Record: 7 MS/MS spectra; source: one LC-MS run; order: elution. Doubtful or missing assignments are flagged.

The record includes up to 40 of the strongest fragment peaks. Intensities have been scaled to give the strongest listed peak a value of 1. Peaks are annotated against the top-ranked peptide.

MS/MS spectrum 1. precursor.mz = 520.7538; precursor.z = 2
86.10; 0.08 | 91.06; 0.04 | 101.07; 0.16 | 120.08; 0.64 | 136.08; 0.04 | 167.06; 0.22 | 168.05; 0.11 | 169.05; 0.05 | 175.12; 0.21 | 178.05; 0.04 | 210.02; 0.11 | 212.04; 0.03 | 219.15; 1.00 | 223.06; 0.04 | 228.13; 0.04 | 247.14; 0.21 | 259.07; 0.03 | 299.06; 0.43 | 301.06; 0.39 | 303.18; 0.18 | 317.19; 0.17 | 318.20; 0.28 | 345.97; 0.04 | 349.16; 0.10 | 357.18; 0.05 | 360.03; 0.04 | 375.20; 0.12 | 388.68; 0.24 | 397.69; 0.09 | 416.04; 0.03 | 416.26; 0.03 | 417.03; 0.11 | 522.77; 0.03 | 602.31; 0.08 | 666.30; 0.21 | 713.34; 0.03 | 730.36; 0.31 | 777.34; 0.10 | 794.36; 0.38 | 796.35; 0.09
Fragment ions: 86.10 -> immonium L/I; 101.07 -> immonium Q; 120.08 -> immonium F; 175.12 -> y1; 219.15 -> a2; 228.13 -> internal-VQ; 247.14 -> b2; 303.18 -> y2; 375.20 -> b3; 397.69 -> y6++; 416.26 -> y3; 602.31 -> y5-CH4SO; 666.30 -> y5; 730.36 -> y6-CH4SO; 777.34 -> y6-NH3; 794.36 -> y6
Interpretation: FVQM[Oxidation]CIQR
ID confidence: very strong, 99%

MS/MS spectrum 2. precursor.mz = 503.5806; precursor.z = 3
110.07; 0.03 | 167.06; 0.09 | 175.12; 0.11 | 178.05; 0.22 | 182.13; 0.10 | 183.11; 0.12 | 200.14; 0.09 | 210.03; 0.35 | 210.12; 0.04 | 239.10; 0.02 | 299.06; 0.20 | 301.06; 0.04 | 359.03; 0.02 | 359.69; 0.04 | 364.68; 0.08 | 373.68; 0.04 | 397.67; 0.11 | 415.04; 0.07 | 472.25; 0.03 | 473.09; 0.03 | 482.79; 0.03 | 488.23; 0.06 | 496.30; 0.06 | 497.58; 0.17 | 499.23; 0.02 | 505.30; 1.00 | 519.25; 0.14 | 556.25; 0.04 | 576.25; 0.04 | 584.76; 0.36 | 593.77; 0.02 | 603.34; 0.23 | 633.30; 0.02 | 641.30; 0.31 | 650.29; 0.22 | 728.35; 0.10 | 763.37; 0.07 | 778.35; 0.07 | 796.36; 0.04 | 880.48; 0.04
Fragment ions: 110.07 -> immonium H; 175.12 -> y1; 200.14 -> a2; 210.12 -> b2-H2O; 364.68 -> b7-H2O++; 373.68 -> b7++; 497.58 -> precursor-H2O+++; 499.23 -> y8++; 519.25 -> y4; 556.25 -> y9++; 576.25 -> y10-NH3++; 584.76 -> y10++; 641.30 -> y11++; 650.29 -> y5; 728.35 -> b7-H2O; 763.37 -> y6
Interpretation: QVLGND[Dehydrated]HLMSQER
ID confidence: strong, 90%

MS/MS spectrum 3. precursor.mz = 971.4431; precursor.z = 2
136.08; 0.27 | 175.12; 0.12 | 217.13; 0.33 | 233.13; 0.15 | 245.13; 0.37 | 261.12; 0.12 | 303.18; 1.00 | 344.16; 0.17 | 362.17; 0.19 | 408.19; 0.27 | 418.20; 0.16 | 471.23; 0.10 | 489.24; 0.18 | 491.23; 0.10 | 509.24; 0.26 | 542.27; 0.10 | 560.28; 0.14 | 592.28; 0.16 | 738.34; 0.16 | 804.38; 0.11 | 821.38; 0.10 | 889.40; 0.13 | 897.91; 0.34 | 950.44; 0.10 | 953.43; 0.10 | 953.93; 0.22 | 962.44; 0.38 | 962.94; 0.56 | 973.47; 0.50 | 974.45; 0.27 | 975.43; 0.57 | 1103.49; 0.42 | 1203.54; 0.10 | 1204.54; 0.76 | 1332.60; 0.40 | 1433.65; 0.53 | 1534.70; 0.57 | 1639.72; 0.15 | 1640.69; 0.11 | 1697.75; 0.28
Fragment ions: 136.08 -> immonium Y; 175.12 -> y1; 217.13 -> a2; 233.13 -> internal-PY-CO; 245.13 -> b2; 261.12 -> internal-PY; 303.18 -> y2; 344.16 -> internal-PYT-H2O; 362.17 -> internal-PYT; 408.19 -> b3; 418.20 -> y3; 471.23 -> y4-H2O; 489.24 -> y4; 491.23 -> b4-H2O; 509.24 -> b4; 542.27 -> y5-H2O; 560.28 -> y5; 592.28 -> b5-H2O; 738.34 -> b6; 804.38 -> y7; 821.38 -> b7-H2O; 889.40 -> y16-NH3++; 897.91 -> y16++; 950.44 -> b8-NH3; 962.44 -> precursor-H2O++; 962.94 -> precursor-NH3++; 975.43 -> y9; 1103.49 -> y10; 1204.54 -> y11; 1332.60 -> y12; 1433.65 -> y13; 1534.70 -> y14; 1639.72 -> b15; 1697.75 -> y15
Interpretation: FPYTTQTQGNN[Ammonia-loss]FAADQR
ID confidence: weak, 55%
Also possible: FPYTTQTQGN[Ammonia-loss]NFAADQR (very weak, 20%)
The site of the modification is ambiguous.

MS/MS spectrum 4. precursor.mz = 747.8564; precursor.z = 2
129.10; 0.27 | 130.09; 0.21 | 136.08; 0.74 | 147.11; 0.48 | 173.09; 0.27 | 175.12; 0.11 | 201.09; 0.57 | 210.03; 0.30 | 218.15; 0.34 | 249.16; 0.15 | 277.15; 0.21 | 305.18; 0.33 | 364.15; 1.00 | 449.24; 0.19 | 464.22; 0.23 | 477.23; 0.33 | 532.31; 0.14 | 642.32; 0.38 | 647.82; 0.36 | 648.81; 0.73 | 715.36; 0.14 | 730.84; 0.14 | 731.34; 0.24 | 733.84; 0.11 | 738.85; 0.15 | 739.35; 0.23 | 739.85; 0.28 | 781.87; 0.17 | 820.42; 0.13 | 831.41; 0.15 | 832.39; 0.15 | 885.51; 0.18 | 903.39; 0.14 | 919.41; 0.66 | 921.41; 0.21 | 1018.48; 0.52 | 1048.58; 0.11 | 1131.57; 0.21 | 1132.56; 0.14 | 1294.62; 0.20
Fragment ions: 129.10 -> y1-H2O; 130.09 -> y1-NH3; 136.08 -> immonium Y; 147.11 -> y1; 173.09 -> a2; 201.09 -> b2; 218.15 -> y2; 249.16 -> internal-YL-CO; 277.15 -> internal-YL; 305.18 -> y3; 364.15 -> b3; 449.24 -> a4; 477.23 -> b4; 532.31 -> y5; 647.82 -> y11++; 738.85 -> precursor-H2O++; 739.35 -> precursor-NH3++; 739.85 -> precursor-NH3++ isotope; 832.39 -> y7; 919.41 -> y8; 1018.48 -> y9; 1131.57 -> y10; 1294.62 -> y11
Interpretation: AEYLVSYDNLSAK with a sodium ion in place of a proton (+21.982 Da); the site is not settled
ID confidence: strong, 90%

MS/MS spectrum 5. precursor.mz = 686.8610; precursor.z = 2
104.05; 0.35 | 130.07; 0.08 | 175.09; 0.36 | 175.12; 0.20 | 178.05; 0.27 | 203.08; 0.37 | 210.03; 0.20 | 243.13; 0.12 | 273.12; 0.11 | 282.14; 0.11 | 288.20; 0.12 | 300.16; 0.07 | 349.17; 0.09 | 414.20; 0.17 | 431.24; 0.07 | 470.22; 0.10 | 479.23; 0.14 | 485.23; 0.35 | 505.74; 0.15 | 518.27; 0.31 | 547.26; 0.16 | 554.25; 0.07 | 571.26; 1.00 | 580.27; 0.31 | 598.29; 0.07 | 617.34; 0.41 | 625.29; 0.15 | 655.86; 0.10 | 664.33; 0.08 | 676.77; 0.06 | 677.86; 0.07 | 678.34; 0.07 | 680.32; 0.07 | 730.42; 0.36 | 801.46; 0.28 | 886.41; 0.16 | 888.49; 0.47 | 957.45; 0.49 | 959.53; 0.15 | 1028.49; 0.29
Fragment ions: 175.12 -> y1; 243.13 -> b2; 273.12 -> internal-TGN; 282.14 -> b3-H2O; 300.16 -> b3; 414.20 -> b4; 431.24 -> y4; 485.23 -> b5; 518.27 -> y5; 554.25 -> b6-H2O; 617.34 -> y6; 625.29 -> b7-H2O; 677.86 -> precursor-H2O++; 678.34 -> precursor-NH3++; 730.42 -> y7; 801.46 -> y8; 888.49 -> y9; 959.53 -> y10
Interpretation: [Formyl]-ITGNASAIVSNAAR
ID confidence: strong, 85%

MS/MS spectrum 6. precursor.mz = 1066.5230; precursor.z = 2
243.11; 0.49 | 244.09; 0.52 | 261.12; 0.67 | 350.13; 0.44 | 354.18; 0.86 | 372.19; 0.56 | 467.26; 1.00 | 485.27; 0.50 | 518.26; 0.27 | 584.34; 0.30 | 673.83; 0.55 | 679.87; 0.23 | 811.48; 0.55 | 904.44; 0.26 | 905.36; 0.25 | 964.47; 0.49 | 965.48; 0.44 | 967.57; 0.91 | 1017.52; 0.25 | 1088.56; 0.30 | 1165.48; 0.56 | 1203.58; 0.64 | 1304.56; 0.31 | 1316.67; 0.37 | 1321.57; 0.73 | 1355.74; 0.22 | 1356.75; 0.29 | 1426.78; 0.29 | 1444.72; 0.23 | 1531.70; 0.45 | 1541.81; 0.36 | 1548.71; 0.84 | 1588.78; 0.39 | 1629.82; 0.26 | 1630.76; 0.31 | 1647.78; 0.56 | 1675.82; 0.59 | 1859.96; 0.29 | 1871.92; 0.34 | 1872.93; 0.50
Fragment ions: 243.11 -> y2-H2O; 244.09 -> y2-NH3; 261.12 -> y2; 354.18 -> b4-H2O; 372.19 -> b4; 467.26 -> b5-H2O; 485.27 -> b5; 584.34 -> b6; 811.48 -> b8; 905.36 -> y8; 967.57 -> b9; 1165.48 -> y10; 1304.56 -> y11-NH3; 1321.57 -> y11; 1355.74 -> b12; 1356.75 -> b12 isotope; 1426.78 -> b13; 1531.70 -> y13-NH3; 1541.81 -> b14; 1548.71 -> y13; 1630.76 -> y14-NH3; 1647.78 -> y14; 1871.92 -> b17; 1872.93 -> b17 isotope
Interpretation: [Carbamyl]-LGGTIVNIRPYQADSNEQN
ID confidence: strong, 85%

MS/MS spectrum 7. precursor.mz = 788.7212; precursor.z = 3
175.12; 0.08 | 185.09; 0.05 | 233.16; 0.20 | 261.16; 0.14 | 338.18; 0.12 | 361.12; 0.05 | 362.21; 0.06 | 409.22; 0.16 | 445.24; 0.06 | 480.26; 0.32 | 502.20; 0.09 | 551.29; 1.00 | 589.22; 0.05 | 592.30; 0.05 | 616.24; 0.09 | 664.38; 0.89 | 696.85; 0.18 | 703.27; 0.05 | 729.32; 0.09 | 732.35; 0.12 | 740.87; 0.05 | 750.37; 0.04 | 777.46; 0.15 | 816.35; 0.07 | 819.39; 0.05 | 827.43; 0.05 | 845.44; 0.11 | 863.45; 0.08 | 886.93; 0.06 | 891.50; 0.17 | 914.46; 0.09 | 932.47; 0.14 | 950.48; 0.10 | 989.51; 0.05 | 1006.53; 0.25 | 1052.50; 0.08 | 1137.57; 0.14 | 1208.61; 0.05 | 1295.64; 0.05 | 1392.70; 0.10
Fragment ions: no ion series assigned
Interpretation: unidentified

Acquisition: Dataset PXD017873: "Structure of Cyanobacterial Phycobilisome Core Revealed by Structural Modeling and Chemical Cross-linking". Taxonomy: Synechocystis sp. PCC 6803 substr. GT-S. The sample: treatment: BS3 chemical cross-linking. Proteolytic enzyme: trypsin. Recorded on Q Exactive HF.